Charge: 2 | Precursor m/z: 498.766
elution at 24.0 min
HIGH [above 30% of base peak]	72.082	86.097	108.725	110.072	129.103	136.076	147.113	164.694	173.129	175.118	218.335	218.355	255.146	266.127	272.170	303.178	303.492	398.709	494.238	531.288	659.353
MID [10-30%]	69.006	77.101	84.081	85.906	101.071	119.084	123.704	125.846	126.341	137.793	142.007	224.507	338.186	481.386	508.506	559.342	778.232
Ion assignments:
mz,ion
86.097,imm(L/I)
101.071,imm(Q)
110.072,imm(H)
173.129,a2+
175.118,y1+
303.178,y2+
338.186,b3+
398.709,y6++
494.238,internal HQLD
531.288,y4+
659.353,y5+
Rank 1: SIHQLDQR
Probability correct: 98%
Competing matches: nothing close
Elemental formula: C41H69N15O14; Theoretical neutral mass: 995.5148 Da; Explained intensity: 35%; Protein match: Rough deal protein (rod, O96695); Species: Drosophila melanogaster; Neutral mass: 995.517 Da; Order taken from the database: S1-I2, L5-D6

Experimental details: The sample was obtained from Drosophila melanogaster. Cells were separated with a subcellular protein fractionation kit with an adapted MNase step, then digested by iST with SP3. Peptides were run on nanoLC C18 with a 50-min gradient and DDA on a Q Exactive HF or Orbitrap Exploris 480. Conditions of this sample: material: cultured cells; medium: Schneider's Drosophila medium; time: 48 h. The digesting enzyme was trypsin. These are HCD spectra acquired on Q Exactive HF.